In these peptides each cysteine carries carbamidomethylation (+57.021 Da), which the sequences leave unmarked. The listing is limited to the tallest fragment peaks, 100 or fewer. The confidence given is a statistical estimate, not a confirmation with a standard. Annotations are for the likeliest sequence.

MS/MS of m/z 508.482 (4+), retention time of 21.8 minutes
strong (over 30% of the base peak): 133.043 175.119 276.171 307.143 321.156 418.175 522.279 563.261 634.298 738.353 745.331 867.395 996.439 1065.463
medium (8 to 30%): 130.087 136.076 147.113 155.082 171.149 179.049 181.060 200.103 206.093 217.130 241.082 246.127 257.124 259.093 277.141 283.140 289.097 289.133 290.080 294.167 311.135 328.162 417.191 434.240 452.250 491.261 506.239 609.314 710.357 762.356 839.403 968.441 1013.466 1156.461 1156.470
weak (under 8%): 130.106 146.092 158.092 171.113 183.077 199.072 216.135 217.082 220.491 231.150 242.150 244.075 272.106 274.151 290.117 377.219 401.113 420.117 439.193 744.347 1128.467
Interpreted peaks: nothing assigned
Top hit: unknown
Precursor neutral mass: 2029.899 Da

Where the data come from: The sample was taken from Equus caballus. Conditions of this sample: material: synovial fluid; health: osteoarthritis; extract: ProteoMiner low-abundance protein enrichment, on-bead tryptic digest. Cleaved with trypsin. The instrument was Q Exactive.